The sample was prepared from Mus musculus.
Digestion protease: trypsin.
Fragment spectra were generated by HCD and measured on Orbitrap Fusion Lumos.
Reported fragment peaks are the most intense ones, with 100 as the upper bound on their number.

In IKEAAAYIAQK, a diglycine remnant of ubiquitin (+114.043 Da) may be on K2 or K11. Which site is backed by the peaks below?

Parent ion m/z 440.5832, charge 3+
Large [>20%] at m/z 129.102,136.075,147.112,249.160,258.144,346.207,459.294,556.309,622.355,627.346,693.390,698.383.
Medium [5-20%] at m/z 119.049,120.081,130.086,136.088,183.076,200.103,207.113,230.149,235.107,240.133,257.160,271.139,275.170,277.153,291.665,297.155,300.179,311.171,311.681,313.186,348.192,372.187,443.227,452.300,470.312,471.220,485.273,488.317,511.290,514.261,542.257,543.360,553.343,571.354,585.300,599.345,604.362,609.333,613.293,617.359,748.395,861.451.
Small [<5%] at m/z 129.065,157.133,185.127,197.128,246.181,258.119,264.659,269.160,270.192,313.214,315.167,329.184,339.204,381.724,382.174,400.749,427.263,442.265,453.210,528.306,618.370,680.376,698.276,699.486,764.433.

The peptide is IK[GG]EAAAYIAQK; the site is K2. Ion evidence (y3 at 346.207, y4 at 459.294 and y5 at 622.355) fits K2, not K11.

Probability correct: 99%
Annotation:
- y1, 147.112
- y2, 275.170
- y3, 346.207
- y4, 459.294
- y4(2+), 230.149
- y5, 622.355
- y5(2+), 311.681
- y6, 693.390
- y7, 764.433
- b3, 485.273
- b4, 556.309
- b5, 627.346
- b6, 698.383
- b7, 861.451
- y1-H2O, 129.102
- y1-NH3, 130.086
- y2-H2O, 257.160
- y2-NH3, 258.144
- y3-NH3, 329.184
- y4-NH3, 442.265
- b2-NH3, 339.204
- b5-H2O, 609.333
- b6-H2O, 680.376
- internal IA-CO, 157.133
- internal IA, 185.127
- internal AQ, 200.103
- internal AY-CO, 207.113
- internal AY, 235.107
- internal YI-CO, 249.160
- internal YI, 277.153
- internal IAQ, 313.186
- internal AYI, 348.192
- internal K[GG]E, 372.187
- internal K[GG]EA, 443.227
- internal K[GG]EAA, 514.261
- imm. Y, 136.075